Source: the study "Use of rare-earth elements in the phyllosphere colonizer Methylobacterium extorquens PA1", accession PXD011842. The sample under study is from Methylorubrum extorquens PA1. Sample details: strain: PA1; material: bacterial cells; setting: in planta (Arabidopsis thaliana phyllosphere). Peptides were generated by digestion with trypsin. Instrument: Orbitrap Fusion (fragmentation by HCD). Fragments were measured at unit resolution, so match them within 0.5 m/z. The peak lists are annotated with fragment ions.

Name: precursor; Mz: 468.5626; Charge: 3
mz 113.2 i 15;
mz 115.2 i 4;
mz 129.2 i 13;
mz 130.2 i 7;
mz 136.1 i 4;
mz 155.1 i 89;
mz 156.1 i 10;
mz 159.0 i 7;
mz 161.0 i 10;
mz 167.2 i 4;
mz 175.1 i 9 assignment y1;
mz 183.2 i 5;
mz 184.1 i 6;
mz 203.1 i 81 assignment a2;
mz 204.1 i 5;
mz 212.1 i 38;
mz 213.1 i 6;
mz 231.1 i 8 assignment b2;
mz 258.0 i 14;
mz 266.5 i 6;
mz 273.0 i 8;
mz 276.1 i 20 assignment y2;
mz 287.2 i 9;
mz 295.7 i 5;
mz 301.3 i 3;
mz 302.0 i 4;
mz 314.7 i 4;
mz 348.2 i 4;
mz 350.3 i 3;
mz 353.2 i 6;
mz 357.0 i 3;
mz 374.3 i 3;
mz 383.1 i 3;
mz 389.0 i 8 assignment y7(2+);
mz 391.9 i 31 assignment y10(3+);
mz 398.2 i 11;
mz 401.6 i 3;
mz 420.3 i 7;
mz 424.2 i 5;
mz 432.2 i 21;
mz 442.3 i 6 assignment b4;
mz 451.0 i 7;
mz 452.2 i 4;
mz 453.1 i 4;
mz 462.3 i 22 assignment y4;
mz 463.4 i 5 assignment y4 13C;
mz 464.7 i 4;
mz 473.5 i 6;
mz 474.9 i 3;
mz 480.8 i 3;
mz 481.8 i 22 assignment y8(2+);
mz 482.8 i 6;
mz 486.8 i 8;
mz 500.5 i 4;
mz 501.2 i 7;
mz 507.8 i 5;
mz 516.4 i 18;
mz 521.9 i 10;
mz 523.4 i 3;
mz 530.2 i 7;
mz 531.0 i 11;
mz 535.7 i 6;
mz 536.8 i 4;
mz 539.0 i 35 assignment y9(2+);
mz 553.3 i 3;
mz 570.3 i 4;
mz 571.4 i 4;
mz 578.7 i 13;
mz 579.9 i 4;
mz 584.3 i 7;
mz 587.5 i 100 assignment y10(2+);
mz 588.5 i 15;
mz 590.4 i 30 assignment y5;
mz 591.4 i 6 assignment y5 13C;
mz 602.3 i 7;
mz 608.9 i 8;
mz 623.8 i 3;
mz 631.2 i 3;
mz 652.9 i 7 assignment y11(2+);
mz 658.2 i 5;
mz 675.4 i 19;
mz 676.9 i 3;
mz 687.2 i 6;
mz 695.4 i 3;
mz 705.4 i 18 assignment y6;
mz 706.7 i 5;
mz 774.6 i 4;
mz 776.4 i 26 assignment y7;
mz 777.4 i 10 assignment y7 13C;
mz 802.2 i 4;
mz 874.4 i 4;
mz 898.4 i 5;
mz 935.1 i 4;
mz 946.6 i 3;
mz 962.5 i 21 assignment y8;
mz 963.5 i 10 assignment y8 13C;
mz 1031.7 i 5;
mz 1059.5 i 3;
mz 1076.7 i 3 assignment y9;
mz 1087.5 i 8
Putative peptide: VMPNWADKGETR
ID confidence: 99%
Chemical formula: C60H94N18O19S; Mass error: -0.3 ppm; Share of listed intensity explained: 44%; Backbone bonds with an ion: 10 of 11; Precursor neutral mass: 1402.666 Da